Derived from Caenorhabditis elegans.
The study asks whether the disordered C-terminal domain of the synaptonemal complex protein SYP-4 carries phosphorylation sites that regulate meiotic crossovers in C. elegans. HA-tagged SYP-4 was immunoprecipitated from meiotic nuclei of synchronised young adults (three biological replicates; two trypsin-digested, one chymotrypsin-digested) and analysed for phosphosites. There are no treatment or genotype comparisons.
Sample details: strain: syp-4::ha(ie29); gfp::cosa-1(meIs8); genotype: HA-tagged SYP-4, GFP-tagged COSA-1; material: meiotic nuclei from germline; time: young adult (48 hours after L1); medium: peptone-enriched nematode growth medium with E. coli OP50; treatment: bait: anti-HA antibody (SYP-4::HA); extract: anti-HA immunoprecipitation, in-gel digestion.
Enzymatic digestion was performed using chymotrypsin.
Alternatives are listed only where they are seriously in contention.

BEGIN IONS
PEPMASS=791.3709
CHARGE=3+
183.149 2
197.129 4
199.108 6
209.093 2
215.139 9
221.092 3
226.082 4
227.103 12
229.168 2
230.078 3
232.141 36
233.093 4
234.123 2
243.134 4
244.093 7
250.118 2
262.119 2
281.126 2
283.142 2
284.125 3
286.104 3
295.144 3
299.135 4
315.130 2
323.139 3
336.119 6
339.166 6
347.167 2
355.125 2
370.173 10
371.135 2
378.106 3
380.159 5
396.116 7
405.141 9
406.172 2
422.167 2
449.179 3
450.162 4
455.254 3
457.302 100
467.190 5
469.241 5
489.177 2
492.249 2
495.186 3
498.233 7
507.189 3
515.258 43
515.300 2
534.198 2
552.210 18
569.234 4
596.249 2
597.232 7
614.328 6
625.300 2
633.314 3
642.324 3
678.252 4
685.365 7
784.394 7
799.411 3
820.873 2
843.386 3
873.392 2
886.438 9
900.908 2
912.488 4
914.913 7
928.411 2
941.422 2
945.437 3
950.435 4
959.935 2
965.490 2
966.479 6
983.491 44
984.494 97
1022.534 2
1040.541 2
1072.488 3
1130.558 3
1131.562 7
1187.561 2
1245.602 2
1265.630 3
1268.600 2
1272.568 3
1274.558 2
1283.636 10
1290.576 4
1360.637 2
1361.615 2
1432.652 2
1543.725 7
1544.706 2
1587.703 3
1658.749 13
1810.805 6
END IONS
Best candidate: ELNEAARKQQDMEDSTAPEPL
Confidence: 0.90
PTMs: none; Calculated mass: 2371.0962 Da; Intensity explained: 13%; Bond coverage: 10 of 20; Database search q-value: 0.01; Protein's organism: Caenorhabditis elegans; Observed mass: 2371.091 Da; Order not fixed by the main ion series: E1-L2, N3-R7, Q10-D11, M12-E13, T16-A17, P18-E19, P20-L21
Matched peaks: 1658.749 (b14) | 1283.636 (b11) | 215.139 (a2) | 784.394 (b7) | 1543.725 (b13) | 914.913 (b16-H2O^2) | 339.166 (b3-H2O) | 912.488 (b8) | 950.435 (b17-H2O^2) | 243.134 (b2) | 1072.488 (b19^2) | 455.254 (y4) | 1265.630 (b11-H2O) | 633.314 (b11-H2O^2) | 642.324 (b11^2) | 820.873 (b14-H2O^2) | 1040.541 (b9) | 1022.534 (b9-H2O) | 873.392 (b15^2)